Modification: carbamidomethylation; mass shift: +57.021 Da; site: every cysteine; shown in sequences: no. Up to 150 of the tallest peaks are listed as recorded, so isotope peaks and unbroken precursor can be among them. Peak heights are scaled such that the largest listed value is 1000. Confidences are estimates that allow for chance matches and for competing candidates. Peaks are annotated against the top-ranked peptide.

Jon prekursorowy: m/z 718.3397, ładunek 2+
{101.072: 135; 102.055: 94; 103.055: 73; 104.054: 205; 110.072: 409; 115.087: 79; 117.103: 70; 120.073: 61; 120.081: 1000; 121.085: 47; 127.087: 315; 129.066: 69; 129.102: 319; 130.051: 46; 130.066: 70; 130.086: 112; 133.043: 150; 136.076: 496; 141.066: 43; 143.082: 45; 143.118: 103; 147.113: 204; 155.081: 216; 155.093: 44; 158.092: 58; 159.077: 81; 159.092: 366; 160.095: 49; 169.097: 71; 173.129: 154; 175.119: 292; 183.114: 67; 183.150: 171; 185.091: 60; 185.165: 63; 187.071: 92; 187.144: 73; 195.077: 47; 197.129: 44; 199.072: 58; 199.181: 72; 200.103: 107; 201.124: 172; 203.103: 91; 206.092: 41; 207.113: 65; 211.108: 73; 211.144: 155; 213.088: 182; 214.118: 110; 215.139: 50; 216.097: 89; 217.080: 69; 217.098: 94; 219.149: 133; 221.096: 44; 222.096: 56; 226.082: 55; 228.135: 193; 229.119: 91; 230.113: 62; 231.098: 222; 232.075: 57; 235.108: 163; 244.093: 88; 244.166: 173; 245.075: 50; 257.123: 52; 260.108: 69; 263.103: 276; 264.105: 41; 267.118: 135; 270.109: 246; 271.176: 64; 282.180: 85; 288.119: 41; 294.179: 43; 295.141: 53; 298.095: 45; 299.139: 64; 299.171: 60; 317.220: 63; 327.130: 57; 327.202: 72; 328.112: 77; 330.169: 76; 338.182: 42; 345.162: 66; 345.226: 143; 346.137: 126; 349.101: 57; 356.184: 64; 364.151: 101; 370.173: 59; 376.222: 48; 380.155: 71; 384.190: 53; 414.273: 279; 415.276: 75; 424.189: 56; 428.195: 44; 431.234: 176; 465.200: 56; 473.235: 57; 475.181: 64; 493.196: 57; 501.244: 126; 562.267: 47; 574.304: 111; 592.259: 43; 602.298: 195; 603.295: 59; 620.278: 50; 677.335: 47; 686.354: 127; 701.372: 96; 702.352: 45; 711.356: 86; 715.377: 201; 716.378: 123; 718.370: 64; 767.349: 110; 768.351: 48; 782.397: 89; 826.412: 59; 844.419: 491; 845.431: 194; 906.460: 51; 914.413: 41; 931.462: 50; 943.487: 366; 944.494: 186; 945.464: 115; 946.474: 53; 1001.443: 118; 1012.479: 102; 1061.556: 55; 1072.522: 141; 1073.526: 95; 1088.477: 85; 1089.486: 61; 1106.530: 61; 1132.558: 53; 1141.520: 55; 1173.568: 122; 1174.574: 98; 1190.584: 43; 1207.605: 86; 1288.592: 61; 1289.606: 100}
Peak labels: [(102.055, "immonium E"), (120.081, "immonium F"), (121.085, "immonium F isotope"), (136.076, "immonium Y"), (158.092, "y1-NH3"), (175.119, "y1"), (235.108, "a2"), (263.103, "b2"), (264.105, "b2 isotope"), (330.169, "internal TEV"), (338.182, "y2"), (346.137, "b3-H2O"), (364.151, "b3"), (465.200, "a4"), (475.181, "b4-H2O"), (493.196, "b4"), (501.244, "y3"), (592.259, "b5"), (602.298, "y4"), (715.377, "y5"), (716.378, "y5 isotope"), (826.412, "y6-H2O"), (844.419, "y6"), (943.487, "y7"), (944.494, "y7 isotope"), (1072.522, "y8"), (1073.526, "y8 isotope"), (1173.568, "y9"), (1174.574, "y9 isotope"), (1288.592, "y10")]
Possible sequences: {"FDTEVELTYYR": 0.99}
Modifications: none
Theoretical neutral mass: 1434.6667 Da
Precursor error: -1.3 ppm
Bonds covered: 10 of 10
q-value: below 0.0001
Stretches of unproven order: none

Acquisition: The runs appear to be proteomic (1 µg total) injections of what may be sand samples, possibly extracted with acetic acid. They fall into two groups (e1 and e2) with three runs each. For digestion, trypsin was used. Fragmentation mode: HCD.